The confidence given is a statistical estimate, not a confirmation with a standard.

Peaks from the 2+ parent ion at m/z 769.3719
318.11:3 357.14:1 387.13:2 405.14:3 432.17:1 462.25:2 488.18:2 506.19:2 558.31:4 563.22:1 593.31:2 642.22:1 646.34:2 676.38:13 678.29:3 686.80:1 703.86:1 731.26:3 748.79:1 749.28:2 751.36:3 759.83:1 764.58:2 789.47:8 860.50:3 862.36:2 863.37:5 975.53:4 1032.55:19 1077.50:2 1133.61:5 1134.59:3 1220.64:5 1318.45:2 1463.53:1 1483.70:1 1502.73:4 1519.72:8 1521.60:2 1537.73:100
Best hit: MDASTGDAIK(+86.04)TWR
Conf.: probable
Next best: none found
Monoisotopic mass: 1536.7242 Da
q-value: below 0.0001
Protein: Fermitin family homolog 2 (Fermt2, Q8CIB5)
Species: Mus musculus
Neutral mass: 1536.729 Da
Order taken from the database: T11-R13
Fragment ions: 462.25 [y3], 676.38 [y4], 789.47 [y5], 860.50 [y6], 975.53 [y7], 1032.55 [y8], 1133.61 [y9], 1220.64 [y10], 646.34 [y11++], 703.86 [y12++], 318.11 [b3], 405.14 [b4], 506.19 [b5], 563.22 [b6], 749.28 [b8], 862.36 [b9], 387.13 [b4-H2O], 488.18 [b5-H2O], 731.26 [b8-H2O], 1537.73 [precursor]

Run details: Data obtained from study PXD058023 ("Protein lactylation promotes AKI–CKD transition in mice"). The biological material was derived from Mus musculus. Experimental condition: material: kidney. The peptides come from proteins digested with trypsin. Mass spectrometer: timsTOF Pro. Note that fragments of known charge are reported as if singly charged.